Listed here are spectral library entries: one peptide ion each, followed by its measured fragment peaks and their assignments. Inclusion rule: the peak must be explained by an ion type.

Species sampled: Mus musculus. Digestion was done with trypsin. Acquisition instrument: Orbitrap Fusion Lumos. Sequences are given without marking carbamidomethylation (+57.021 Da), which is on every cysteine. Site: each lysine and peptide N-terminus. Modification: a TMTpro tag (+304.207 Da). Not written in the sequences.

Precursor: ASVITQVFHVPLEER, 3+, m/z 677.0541
mz:101.072 int:227 imm Q
mz:110.072 int:999 imm H
mz:120.081 int:855 imm F
mz:175.120 int:369 y1
mz:285.136 int:180 internal FH
mz:304.162 int:230 y2
mz:305.215 int:210 cleaved tag
mz:463.289 int:178 b2
mz:562.356 int:571 b3
mz:643.340 int:535 y5
mz:675.440 int:344 b4
mz:742.413 int:285 y6
mz:879.469 int:293 y7
mz:1026.539 int:145 y8
mz:1027.536 int:180 y8 isotope
Confidence in the match: almost certain